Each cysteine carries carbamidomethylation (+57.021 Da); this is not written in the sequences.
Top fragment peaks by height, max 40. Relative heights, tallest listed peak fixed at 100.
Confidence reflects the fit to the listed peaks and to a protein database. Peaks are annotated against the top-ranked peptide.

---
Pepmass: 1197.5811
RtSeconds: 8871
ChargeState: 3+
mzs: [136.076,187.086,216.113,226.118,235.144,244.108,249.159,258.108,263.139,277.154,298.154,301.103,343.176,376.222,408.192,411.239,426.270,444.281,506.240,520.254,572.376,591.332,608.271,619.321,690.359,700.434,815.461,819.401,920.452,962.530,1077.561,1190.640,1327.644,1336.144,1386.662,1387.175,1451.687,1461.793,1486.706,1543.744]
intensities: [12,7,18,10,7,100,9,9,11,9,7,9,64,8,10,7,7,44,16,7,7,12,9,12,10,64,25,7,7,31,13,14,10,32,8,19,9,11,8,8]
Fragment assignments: Y immonium 136.076, a2 216.113, int. VY-CO 235.144, b2 244.108, int. YL-CO 249.159, int. VY 263.139, int. YL 277.154, b3 343.176, int. VYL 376.222, int. PFY 408.192, y4-H2O 426.270, y4 444.281, b4 506.240, y5 572.376, a5 591.332, int. PFYAE 608.271, b5 619.321, y7 700.434, y8 815.461, b7 819.401, b8 920.452, y9 962.530, y10 1077.561, y11 1190.640, b11 1327.644, y26²⁺ 1336.144, y27²⁺ 1386.662, y27²⁺ M+1 1387.175, y14 1461.793, y29²⁺ 1486.706
Best candidate: GWVYLEATPFYAESGGQTGDTGILDFN(deam)GAKPTVK, good, 90%
Elemental formula: C164H240N38O53
Precursor error: -1.1 ppm
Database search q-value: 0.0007
Stretches of unproven order: G1-W2, E6-A7, P9-Y11, A12-D20, T21-I23, G28-A29, P31-K34

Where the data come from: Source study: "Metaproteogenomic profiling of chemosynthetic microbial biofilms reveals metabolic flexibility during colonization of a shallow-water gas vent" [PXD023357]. The sample: organism: microbial mat metagenome (Epsilon- and Gammaproteobacteria); material: filamentous microbial biofilm; setting: shallow-water marine gas vent, about 3 m depth; extract: total protein, Laemmli buffer and urea, in-gel trypsin digest; method: label-free nanoLC-MS/MS, C18, Q Exactive HF, data-dependent acquisition. The sample was digested using trypsin.